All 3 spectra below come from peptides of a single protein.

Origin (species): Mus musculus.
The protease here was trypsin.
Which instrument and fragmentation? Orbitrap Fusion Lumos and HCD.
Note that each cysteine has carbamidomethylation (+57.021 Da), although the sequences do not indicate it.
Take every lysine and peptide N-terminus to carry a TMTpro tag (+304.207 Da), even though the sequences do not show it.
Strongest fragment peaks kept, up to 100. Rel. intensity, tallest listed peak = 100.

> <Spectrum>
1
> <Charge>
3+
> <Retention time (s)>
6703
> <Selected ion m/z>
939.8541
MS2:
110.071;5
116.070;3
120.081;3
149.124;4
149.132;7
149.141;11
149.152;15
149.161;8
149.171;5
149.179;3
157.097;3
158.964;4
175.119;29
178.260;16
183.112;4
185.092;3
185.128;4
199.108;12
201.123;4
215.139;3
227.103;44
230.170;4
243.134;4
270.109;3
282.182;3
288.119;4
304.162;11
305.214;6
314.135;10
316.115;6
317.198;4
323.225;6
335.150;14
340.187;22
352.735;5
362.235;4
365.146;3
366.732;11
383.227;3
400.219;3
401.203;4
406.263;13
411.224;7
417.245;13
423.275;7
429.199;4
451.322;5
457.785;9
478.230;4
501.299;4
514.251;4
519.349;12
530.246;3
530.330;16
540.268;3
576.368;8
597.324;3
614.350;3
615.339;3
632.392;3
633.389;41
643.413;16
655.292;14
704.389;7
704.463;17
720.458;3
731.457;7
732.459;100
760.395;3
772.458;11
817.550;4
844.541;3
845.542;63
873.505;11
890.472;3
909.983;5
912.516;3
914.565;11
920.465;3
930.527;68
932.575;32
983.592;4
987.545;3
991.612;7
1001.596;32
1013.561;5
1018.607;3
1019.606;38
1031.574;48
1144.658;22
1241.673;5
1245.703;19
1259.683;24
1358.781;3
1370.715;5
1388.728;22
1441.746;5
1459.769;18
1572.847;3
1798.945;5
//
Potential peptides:
#1 TIGGVISSPELAEDLTGTEILLER: very high
What each peak is: 175.119 y1 +R | 304.162 y2 +E | 417.245 y3 +L | 530.330 y4 +L | 643.413 y5 +I | 772.458 y6 +E | 873.505 y7 +T | 930.527 y8 +G | 1031.574 y9 +T | 1144.658 y10 +L | 1259.683 y11 +D | 1388.728 y12 +E | 1459.769 y13 +A | 1572.847 y14 +L | 1798.945 y16 +PE | 406.263 b1 +T | 519.349 b2 +I | 576.368 b3 +G | 633.389 b4 +G | 732.459 b5 +V | 845.542 b6 +I | 932.575 b7 +S | 1019.606 b8 +S | 1245.703 b10 +PE | 1358.781 b11 +L | 400.219 y3-NH3 | 912.516 y8-H2O | 1013.561 y9-H2O | 1241.673 y11-H2O | 1370.715 y12-H2O | 1441.746 y13-H2O | 914.565 b7-H2O | 1001.596 b8-H2O | 704.463 a5 | 817.550 a6 | 991.612 a8 | 157.097 int(GV) | 183.112 int(IS-H2O) | 185.092 int(SP) | 185.128 int(LA) | 199.108 int(PE-CO) | 201.123 int(IS) | 215.139 int(LT) | 227.103 int(PE) | 243.134 int(EL) | 270.109 int(GTE-H2O) | 288.119 int(GTE) | 314.135 int(SPE) | 316.115 int(AED) | 340.187 int(PEL) | 401.203 int(GTEI) | 411.224 int(PELA) | 429.199 int(LAED) | 540.268 int(PELAE) | 655.292 int(PELAED) | 305.214 tag ion

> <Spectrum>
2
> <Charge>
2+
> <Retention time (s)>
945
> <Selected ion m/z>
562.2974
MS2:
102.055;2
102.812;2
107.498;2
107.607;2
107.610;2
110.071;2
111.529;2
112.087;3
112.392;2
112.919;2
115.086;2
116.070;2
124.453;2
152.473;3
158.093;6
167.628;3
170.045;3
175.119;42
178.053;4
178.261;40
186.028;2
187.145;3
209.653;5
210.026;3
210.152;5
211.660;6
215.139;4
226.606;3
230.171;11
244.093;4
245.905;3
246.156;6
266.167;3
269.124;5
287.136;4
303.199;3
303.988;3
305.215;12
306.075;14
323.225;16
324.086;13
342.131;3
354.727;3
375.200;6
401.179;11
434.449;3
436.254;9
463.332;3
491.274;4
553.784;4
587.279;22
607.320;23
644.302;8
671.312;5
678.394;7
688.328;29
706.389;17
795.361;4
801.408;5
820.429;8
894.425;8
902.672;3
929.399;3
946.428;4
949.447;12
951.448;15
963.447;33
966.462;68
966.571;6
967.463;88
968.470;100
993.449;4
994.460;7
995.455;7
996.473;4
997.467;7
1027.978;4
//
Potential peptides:
#1 MNGVNER: high
What each peak is: 175.119 y1 +R | 436.254 b1 +M | 607.320 b3 +NG | 706.389 b4 +V | 820.429 b5 +N | 158.093 y1-NH3 | 287.136 y2-NH3 | 401.179 y3-NH3 | 671.312 y6-NH3 | 678.394 a4 | 553.784 parent-NH3^2 | 102.055 E immonium | 112.087 R-NH3 immonium | 305.215 tag ion

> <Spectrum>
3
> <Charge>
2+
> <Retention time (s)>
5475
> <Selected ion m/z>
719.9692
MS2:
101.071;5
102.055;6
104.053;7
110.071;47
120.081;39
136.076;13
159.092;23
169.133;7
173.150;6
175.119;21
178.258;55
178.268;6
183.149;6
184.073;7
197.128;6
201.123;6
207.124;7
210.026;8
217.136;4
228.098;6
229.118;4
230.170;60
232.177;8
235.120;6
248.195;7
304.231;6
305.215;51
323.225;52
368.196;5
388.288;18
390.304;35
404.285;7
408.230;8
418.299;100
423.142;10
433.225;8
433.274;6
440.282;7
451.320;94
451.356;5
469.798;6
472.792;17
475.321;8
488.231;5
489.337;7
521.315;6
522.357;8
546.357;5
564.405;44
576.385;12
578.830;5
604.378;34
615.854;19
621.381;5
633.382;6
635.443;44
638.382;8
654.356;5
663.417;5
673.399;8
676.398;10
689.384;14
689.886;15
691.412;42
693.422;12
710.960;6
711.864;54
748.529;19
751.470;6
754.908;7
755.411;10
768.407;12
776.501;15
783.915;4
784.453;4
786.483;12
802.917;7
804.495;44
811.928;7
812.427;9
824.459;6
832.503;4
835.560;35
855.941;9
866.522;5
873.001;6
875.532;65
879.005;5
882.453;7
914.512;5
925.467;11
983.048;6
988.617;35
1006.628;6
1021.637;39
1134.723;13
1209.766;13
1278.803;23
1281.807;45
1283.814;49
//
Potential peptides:
#1 LWSLALK: very high
What each peak is: 451.320 y1 +K | 564.405 y2 +L | 635.443 y3 +A | 748.529 y4 +L | 835.560 y5 +S | 1021.637 y6 +W | 418.299 b1 +L | 604.378 b2 +W | 691.412 b3 +S | 804.495 b4 +L | 875.532 b5 +A | 988.617 b6 +L | 673.399 b3-H2O | 786.483 b4-H2O | 390.304 a1 | 576.385 a2 | 663.417 a3 | 776.501 a4 | 710.960 parent-H2O^2 | 201.123 int(SL) | 159.092 W immonium | 305.215 tag ion

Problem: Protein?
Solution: Spectrin alpha chain, erythrocytic 1 (Spta1, P08032).